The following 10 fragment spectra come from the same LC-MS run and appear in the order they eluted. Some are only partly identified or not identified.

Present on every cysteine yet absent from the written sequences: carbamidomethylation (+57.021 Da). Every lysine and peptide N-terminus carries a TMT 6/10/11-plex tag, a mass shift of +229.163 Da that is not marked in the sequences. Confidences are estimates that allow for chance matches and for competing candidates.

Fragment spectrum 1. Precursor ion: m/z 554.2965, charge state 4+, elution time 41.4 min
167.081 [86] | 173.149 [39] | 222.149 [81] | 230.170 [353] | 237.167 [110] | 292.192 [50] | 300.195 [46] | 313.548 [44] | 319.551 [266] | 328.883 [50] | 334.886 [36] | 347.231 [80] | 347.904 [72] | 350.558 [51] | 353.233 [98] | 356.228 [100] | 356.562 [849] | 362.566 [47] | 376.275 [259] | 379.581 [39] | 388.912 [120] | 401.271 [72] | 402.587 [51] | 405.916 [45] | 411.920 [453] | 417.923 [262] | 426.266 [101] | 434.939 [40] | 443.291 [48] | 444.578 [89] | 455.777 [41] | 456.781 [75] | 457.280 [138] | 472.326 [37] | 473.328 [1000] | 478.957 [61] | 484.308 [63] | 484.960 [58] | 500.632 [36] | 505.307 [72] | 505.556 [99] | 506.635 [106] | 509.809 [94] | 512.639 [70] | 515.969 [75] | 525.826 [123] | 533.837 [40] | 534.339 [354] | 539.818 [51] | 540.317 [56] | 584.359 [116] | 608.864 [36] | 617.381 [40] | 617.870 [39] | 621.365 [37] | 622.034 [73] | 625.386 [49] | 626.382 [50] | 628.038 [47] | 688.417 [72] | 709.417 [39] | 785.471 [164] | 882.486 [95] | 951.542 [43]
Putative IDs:
#1 GRPSKT[Phospho]PS[Phospho]PSQPK 0.85
#2 GRPS[Phospho]KTPS[Phospho]PSQPK 0.10
Localization is not certain.
Assigned peaks, taking the likeliest candidate: 473.33 y(2); 534.34 b(6)-H3PO4²⁺; 230.17 whole tag; 376.28 y(1); 785.47 y(5); 584.36 y(3)-NH3; 237.17 y(2)²⁺; 426.27 b(2)-NH3; 222.15 b(2)²⁺; 688.42 y(4); 484.31 b(5)-NH3²⁺; 328.88 b(5)³⁺; 443.29 b(2); 951.54 y(7)-H3PO4

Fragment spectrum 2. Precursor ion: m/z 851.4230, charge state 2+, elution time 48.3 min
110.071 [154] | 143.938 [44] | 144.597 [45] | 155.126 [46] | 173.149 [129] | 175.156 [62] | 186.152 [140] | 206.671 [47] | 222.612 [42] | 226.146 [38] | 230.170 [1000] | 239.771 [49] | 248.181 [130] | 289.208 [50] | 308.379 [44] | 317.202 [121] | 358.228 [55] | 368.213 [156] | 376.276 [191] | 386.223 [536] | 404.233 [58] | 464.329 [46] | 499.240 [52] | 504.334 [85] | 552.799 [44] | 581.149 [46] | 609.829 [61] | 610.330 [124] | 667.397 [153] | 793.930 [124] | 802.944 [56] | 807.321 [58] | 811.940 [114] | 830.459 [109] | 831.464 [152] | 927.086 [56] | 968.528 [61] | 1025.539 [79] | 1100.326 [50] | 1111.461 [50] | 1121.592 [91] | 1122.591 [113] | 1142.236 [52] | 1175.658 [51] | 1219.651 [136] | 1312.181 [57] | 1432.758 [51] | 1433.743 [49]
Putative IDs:
#1 SS[Phospho]PPGHYYQK 0.99
Assigned peaks: 230.17 whole tag; 386.22 b(2)-H3PO4; 376.28 y(1); 110.07 immonium H; 667.40 y(3); 317.20 b(1); 1122.59 y(7) M+1; 830.46 y(4); 1121.59 y(7); 504.33 y(2); 609.83 y(8)²⁺; 289.21 a(1)

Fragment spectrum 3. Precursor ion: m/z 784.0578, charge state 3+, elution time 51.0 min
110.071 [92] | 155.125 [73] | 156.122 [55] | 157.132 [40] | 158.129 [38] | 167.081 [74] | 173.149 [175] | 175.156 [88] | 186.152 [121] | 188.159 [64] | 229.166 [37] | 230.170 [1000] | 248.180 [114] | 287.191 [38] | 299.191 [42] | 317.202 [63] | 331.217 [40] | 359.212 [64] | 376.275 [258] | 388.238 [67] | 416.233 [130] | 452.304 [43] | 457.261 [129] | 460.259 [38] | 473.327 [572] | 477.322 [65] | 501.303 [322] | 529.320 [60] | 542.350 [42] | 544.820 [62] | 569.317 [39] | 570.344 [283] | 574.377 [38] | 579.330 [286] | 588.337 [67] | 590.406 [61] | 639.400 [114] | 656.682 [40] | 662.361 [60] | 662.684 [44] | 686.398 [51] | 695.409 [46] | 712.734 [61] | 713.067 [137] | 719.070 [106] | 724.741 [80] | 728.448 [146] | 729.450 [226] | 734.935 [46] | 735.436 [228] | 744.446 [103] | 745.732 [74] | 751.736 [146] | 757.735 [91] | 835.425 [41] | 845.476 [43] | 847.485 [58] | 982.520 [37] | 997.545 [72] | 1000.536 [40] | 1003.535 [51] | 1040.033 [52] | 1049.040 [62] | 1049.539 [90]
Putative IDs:
#1 GEIKDSS[Phospho]PSSSPS[Phospho]PK 0.65
#2 GEIKDSS[Phospho]PSS[Phospho]SPSPK 0.15
#3 GEIKDSS[Phospho]PS[Phospho]SSPSPK 0.05
#4 something else 0.15
Localization is not certain.
Assigned peaks, taking the likeliest candidate: 230.17 whole tag; 473.33 y(2); 501.30 b(5)²⁺; 579.33 b(7)-H3PO4²⁺; 376.28 y(1); 416.23 b(2); 639.40 y(4)-H3PO4; 997.55 y(8)-H3PO4; 388.24 a(2); 544.82 b(6)²⁺; 529.32 b(3); 542.35 y(3)-H3PO4; 287.19 b(1)

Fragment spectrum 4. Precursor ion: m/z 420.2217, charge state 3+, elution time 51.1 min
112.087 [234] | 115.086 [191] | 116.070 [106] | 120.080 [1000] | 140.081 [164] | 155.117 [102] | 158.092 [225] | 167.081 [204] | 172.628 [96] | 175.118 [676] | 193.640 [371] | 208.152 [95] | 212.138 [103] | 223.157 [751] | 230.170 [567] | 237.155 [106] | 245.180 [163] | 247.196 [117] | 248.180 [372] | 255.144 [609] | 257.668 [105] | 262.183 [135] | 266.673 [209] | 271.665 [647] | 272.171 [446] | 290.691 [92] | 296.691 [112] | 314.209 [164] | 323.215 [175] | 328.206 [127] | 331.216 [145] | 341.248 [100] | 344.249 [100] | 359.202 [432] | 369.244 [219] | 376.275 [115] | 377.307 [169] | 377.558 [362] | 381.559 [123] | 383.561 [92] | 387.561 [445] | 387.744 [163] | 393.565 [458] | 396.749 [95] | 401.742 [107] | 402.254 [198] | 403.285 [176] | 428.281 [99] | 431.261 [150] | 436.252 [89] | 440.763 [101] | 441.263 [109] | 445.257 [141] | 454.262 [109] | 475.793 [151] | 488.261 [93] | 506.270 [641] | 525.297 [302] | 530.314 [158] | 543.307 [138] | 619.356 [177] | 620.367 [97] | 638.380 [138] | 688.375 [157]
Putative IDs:
#1 RSS[Phospho]LFSPR 0.95
Assigned peaks: 120.08 immonium F; 175.12 y(1); 271.67 b(3)-H3PO4²⁺; 506.27 y(4); 255.14 y(2)-NH3; 230.17 whole tag; 272.17 y(2); 387.56 precursor-H3PO4³⁺; 359.20 y(3); 193.64 b(1)²⁺; 112.09 immonium R-NH3; 158.09 y(1)-NH3; 619.36 y(5); 688.38 y(6)-H3PO4; 445.26 b(6)-H3PO4²⁺; 328.21 b(4)-H3PO4²⁺; 401.74 b(5)-H3PO4²⁺; 237.16 b(2)²⁺; 488.26 y(4)-H2O

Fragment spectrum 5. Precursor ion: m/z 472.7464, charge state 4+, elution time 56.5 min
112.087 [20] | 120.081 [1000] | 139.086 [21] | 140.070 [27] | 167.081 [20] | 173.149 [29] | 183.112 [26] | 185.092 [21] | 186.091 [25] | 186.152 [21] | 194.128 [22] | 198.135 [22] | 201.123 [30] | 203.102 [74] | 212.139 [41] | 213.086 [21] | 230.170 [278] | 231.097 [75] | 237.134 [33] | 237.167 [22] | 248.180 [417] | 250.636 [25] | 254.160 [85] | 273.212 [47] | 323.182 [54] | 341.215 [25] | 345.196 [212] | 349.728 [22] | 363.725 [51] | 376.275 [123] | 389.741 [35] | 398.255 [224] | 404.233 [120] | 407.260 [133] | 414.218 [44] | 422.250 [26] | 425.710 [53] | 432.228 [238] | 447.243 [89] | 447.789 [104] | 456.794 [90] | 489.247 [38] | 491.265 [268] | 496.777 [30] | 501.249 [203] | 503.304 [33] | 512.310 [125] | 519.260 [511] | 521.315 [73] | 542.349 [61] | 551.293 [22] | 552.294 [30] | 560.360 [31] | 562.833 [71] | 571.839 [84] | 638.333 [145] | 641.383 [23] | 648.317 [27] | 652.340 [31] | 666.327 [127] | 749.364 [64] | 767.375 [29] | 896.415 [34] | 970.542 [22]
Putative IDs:
#1 DSSFTEVPRS[Phospho]PK 0.99
Assigned peaks: 120.08 immonium F; 519.26 b(3); 230.17 whole tag; 491.27 a(3); 432.23 b(2); 398.26 y(5)-H3PO4²⁺; 345.20 b(1); 501.25 b(3)-H2O; 638.33 a(4); 666.33 b(4); 512.31 y(7)-H3PO4²⁺; 376.28 y(1); 404.23 a(2); 447.79 y(6)-H3PO4²⁺; 447.24 y(5)²⁺; 254.16 int(PR); 231.10 int(TE); 203.10 int(TE-CO); 562.83 y(8)-H3PO4²⁺; 749.36 b(5)-H2O; 542.35 y(3)-H3PO4; 414.22 b(2)-H2O; 896.42 b(6); 552.29 y(7)-H2O²⁺; 496.78 y(6)²⁺; 767.38 b(5); 648.32 b(4)-H2O; 349.73 y(4)-H3PO4²⁺; 237.17 y(2)²⁺; 213.09 int(TE-H2O); 112.09 immonium R-NH3

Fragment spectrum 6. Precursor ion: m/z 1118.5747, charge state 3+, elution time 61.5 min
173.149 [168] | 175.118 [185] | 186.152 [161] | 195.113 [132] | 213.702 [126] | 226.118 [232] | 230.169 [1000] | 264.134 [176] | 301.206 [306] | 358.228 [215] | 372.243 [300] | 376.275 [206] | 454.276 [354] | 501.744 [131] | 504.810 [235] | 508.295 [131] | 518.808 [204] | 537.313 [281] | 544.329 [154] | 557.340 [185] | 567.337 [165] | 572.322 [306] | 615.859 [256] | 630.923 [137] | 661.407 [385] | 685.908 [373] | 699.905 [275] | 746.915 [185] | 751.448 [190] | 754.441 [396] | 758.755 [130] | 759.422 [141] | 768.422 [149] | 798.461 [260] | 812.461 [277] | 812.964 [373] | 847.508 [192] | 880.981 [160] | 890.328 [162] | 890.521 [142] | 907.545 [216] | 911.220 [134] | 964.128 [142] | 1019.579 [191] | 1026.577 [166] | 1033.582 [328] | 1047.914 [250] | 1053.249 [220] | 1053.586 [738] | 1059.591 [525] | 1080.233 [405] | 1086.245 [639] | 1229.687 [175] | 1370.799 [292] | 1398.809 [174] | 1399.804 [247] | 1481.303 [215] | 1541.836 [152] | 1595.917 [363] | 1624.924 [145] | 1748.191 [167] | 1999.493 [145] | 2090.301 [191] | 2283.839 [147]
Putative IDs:
#1 AATAARPPAPPPAPQPPSPT[Phospho]PS[Phospho]PPRPTLAR 0.50
#2 AATAARPPAPPPAPQPPS[Phospho]PTPS[Phospho]PPRPTLAR 0.40
Localization is not certain.
Assigned peaks, taking the likeliest candidate: 230.17 whole tag; 754.44 b(6)-NH3; 812.96 b(15)²⁺ M+1; 454.28 y(8)²⁺; 301.21 b(1); 372.24 b(2); 1370.80 a(13); 537.31 y(10)-H3PO4²⁺; 812.46 b(15)²⁺; 699.91 b(13)²⁺; 615.86 b(11)²⁺; 1399.80 b(13) M+1; 907.55 y(8); 518.81 b(9)²⁺; 1019.58 b(9)-NH3; 175.12 y(1); 557.34 y(5); 1398.81 b(13); 567.34 b(10)²⁺; 544.33 b(4); 890.52 y(8)-NH3

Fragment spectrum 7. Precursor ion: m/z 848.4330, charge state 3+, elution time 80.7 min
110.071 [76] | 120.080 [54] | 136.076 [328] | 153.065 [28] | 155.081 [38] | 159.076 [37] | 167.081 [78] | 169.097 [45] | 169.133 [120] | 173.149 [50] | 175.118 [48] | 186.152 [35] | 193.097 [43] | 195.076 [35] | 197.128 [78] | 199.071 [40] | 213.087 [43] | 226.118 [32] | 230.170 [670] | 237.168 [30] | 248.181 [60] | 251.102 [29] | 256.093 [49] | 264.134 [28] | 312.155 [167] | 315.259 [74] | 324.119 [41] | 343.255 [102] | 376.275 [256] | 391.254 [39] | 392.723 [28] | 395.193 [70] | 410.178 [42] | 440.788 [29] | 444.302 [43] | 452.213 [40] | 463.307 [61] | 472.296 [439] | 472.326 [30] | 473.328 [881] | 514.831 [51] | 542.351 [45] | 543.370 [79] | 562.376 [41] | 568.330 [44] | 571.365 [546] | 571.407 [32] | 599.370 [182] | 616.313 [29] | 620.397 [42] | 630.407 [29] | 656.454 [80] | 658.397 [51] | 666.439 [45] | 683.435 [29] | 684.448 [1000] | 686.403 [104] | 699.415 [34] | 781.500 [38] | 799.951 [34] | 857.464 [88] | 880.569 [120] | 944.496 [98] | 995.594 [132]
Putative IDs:
#1 IEVLPVDTGAGGYSGNSGS[Phospho]PK 0.99
Assigned peaks: 684.45 b(4); 473.33 y(2); 230.17 whole tag; 571.37 b(3); 472.30 b(2); 136.08 immonium Y; 376.28 y(1); 599.37 y(4)-H3PO4; 312.16 y(3)-NH3²⁺; 995.59 b(7); 169.13 int(PV-CO); 880.57 b(6); 686.40 y(5)-H3PO4; 343.26 b(1); 944.50 y(8)-H3PO4; 857.46 y(7)-H3PO4; 656.45 a(4); 543.37 a(3); 197.13 int(PV); 315.26 a(1); 666.44 b(4)-H2O; 542.35 y(3)-H3PO4; 444.30 a(2); 781.50 b(5); 159.08 int(TG); 237.17 y(2)²⁺; 251.10 int(YS)

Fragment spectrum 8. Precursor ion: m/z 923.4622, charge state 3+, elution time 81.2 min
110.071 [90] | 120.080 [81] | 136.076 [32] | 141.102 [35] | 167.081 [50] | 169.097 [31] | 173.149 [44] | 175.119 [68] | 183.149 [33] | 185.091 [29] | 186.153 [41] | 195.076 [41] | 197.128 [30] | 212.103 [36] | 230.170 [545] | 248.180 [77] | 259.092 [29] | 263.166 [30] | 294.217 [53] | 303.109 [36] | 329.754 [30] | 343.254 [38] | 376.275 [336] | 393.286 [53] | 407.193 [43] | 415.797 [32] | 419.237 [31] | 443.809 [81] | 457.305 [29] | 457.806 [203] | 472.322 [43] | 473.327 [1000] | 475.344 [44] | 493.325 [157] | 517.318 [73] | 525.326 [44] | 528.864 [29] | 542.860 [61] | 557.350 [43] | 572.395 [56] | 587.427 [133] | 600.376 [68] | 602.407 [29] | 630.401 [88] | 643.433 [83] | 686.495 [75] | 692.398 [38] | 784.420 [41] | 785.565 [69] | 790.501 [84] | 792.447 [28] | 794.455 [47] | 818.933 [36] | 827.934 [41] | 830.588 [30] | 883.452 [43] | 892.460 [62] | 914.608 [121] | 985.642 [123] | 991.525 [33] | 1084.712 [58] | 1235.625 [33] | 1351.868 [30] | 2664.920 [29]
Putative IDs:
#1 KVVEAVNSDS[Phospho]DS[Phospho]EFGIPK 0.45
#2 KVVEAVNS[Phospho]DSDS[Phospho]EFGIPK 0.35
#3 KVVEAVNS[Phospho]DS[Phospho]DSEFGIPK 0.20
Localization is not certain.
Assigned peaks, taking the likeliest candidate: 473.33 y(2); 230.17 whole tag; 376.28 y(1); 457.81 b(4)²⁺; 493.33 b(5)²⁺; 587.43 b(1); 985.64 b(5); 914.61 b(4); 790.50 y(5); 643.43 y(4); 120.08 immonium F; 686.50 b(2); 785.57 b(3); 542.86 b(6)²⁺; 1084.71 b(6); 294.22 b(1)²⁺; 393.29 b(3)²⁺; 692.40 b(9)-NH3²⁺

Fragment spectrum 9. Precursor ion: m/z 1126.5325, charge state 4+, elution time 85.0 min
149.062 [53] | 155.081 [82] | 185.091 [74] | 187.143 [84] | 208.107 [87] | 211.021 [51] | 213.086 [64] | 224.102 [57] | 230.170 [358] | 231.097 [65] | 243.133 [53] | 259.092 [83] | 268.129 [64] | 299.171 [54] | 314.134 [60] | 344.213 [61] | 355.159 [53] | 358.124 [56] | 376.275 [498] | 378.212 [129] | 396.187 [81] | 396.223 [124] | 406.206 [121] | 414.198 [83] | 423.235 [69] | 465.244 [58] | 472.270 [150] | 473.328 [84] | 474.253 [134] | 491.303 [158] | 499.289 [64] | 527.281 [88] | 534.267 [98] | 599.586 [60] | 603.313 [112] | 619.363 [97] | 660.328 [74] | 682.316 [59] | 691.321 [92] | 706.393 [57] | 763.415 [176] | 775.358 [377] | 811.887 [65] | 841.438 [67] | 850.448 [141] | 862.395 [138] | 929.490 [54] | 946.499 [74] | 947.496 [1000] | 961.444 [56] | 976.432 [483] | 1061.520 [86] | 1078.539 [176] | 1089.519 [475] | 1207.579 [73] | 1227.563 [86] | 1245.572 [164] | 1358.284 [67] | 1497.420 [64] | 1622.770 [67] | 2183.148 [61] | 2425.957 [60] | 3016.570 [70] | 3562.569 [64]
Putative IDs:
#1 NQMGDSNISS[Phospho]PGLQPSTQLSNLGSTETLEEMPSGSQDK 0.55
#2 NQMGDSNIS[Phospho]SPGLQPSTQLSNLGSTETLEEMPSGSQDK 0.10
#3 NQMGDSNISSPGLQPS[Phospho]TQLSNLGSTETLEEMPSGSQDK 0.05
#4 NQMGDSNISSPGLQPSTQLS[Phospho]NLGSTETLEEMPSGSQDK 0.05
#5 something else 0.25
Localization is not certain.
Assigned peaks, taking the likeliest candidate: 947.50 y(7); 376.28 y(1); 976.43 b(7); 1089.52 b(8); 775.36 b(5); 230.17 whole tag; 763.42 y(5); 1078.54 y(8); 1245.57 b(10)-H3PO4; 491.30 y(2); 472.27 b(2); 850.45 y(6); 862.40 b(6); 474.25 y(7)²⁺; 396.22 int(PGLQ); 603.31 b(3); 619.36 y(3); 527.28 int(PSTQL); 1061.52 y(8)-NH3; 414.20 int(QPST); 259.09 int(EE); 155.08 int(PG); 185.09 int(PS); 660.33 b(4); 1207.58 y(9); 231.10 int(TE); 213.09 int(TE-H2O); 344.21 b(1); 465.24 y(7)-H2O²⁺; 706.39 y(4); 299.17 int(GLQ); 929.49 y(7)-H2O; 243.13 int(LE)

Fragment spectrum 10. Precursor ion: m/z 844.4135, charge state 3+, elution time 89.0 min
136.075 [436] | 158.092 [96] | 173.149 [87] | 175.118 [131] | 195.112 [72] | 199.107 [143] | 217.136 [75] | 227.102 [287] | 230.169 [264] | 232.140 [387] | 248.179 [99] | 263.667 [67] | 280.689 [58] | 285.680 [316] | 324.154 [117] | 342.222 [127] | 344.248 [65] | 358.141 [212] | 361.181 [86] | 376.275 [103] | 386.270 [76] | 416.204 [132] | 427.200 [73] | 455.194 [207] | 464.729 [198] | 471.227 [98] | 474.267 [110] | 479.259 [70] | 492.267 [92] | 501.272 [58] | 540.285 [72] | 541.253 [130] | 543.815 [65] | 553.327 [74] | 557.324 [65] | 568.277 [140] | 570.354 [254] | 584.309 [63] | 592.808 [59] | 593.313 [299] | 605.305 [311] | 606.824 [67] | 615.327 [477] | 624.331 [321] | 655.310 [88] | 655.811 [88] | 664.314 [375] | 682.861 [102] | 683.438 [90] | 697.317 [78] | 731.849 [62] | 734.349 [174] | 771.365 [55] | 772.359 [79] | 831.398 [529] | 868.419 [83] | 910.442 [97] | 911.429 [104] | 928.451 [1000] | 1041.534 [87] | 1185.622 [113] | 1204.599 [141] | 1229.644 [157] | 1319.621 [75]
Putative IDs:
#1 RTT[Phospho]LCGTLDYLPPEMIEGR 0.65
#2 RT[Phospho]TLCGTLDYLPPEMIEGR 0.30
Localization is not certain.
Assigned peaks, taking the likeliest candidate: 928.45 y(8); 831.40 y(7); 615.33 b(9)-H3PO4²⁺; 136.08 immonium Y; 232.14 y(2); 664.31 b(9)²⁺; 285.68 b(3)-H3PO4²⁺; 605.31 y(5); 227.10 int(PE); 230.17 whole tag; 570.35 b(3)-H3PO4; 358.14 int(PEM); 455.19 int(PPEM); 464.73 y(8)²⁺; 734.35 y(6); 1229.64 b(9)-H3PO4; 199.11 int(PE-CO); 1204.60 y(10); 568.28 int(PPEMI); 416.20 y(7)²⁺; 175.12 y(1); 541.25 b(7)-H2O²⁺; 342.22 b(4)-H3PO4²⁺; 324.15 int(PPE); 474.27 y(4); 911.43 y(8)-NH3; 471.23 b(5)²⁺; 910.44 y(8)-H2O; 158.09 y(1)-NH3; 683.44 b(4)-H3PO4; 655.81 b(9)-H2O²⁺ M+1; 655.31 b(9)-H2O²⁺; 1041.53 y(9); 361.18 y(3); 697.32 int(PPEMIE); 386.27 b(1); 1319.62 y(11); 195.11 int(PP); 501.27 b(7)-H3PO4²⁺

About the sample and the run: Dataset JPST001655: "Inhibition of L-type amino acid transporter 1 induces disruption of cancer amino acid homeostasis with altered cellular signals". Taxonomy: Homo sapiens. Phosphoproteomics of three human biliary tract cancer cell lines treated briefly with the LAT1 inhibitor JPH203 versus untreated controls. Cells were treated for 15 or 30 minutes to find immediate phosphorylation signaling changes. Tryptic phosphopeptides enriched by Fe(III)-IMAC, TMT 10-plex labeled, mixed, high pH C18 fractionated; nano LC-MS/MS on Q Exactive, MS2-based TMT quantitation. Sample conditions: material: biliary tract cancer cells; strain: KKU-100; time: 15 min; extract: Fe(III)-IMAC phosphopeptide enrichment. Peptides were produced with trypsin as the protease. Acquisition was done on Q Exactive.